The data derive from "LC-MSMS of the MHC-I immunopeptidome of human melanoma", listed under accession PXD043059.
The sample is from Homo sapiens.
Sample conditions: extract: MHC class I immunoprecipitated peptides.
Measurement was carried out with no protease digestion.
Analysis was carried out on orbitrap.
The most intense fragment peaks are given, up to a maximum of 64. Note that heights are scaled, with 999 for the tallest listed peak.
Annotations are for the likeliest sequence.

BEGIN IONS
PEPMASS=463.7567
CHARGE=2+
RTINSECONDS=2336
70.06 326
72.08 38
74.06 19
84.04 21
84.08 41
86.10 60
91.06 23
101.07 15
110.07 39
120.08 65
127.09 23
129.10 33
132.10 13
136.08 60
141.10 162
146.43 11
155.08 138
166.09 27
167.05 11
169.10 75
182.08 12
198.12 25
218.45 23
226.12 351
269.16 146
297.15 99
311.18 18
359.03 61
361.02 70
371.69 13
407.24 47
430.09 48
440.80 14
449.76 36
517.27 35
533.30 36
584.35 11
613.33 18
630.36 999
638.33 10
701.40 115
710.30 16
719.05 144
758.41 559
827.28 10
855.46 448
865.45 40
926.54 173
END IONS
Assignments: 70.06: imm(P) | 74.06: imm(T) | 86.10: imm(L/I) | 127.09: int. PG-CO | 132.10: y1 | 141.10: a2 | 155.08: int. PG | 169.10: b2 | 198.12: a3 | 226.12: b3 | 269.16: a4 | 297.15: b4 | 311.18: int. PGR | 533.30: y5 | 613.33: y6-NH3 | 630.36: y6 | 701.40: y7 | 758.41: y8 | 855.46: y9
Candidate sequences:
1. APGAPGRSTL | almost certain, 99%
Modified residues: none; Calculated mass: 925.4981 Da; Bonds covered: 6 of 9; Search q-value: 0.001; Species: Homo sapiens